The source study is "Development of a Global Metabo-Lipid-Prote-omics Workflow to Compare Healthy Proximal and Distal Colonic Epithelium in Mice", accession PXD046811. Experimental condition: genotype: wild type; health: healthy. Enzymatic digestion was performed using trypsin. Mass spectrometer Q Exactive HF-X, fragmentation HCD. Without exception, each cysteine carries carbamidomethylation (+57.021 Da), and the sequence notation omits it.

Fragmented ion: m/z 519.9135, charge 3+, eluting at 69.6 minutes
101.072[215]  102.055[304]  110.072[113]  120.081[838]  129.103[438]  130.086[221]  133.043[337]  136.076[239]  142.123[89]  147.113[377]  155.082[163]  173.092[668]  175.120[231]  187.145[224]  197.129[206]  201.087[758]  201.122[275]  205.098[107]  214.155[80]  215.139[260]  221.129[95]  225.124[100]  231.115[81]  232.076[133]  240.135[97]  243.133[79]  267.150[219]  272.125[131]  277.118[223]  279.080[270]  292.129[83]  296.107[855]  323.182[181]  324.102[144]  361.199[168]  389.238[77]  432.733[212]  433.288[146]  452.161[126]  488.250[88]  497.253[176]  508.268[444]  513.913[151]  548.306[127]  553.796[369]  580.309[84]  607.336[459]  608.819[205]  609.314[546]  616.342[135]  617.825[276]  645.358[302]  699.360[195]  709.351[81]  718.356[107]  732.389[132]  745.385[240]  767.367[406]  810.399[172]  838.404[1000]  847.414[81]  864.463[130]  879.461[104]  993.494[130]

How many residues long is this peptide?
12 residues long.

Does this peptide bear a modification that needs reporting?
No.

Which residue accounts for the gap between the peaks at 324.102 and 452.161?
The gap equals 128.059 and corresponds to glutamine (Q), which has a residue mass of 128.059.

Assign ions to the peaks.
147.11 y1
389.24 y3
864.46 y7
432.73 y7++
993.49 y8
497.25 y8++
553.80 y9++
617.83 y10++
699.36 y11++
324.10 b2
452.16 b3
129.10 y1-H2O
130.09 y1-NH3
488.25 y8-H2O++
608.82 y10-H2O++
609.31 y10-NH3++
133.04 a1
296.11 a2
513.91 prec-H2O+++
101.07 immonium Q
102.06 immonium E
120.08 immonium F
136.08 immonium Y

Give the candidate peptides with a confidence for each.
CYQLEFGRDLEK (high, 90%)
Another precursor seems to contribute: AEACVFWR, 2+, precursor 519.74. Ions: y1 175.12, b2 201.09, b3 272.13, y2 361.20, y3 508.27, y4 607.34, y5 767.37, y6 838.40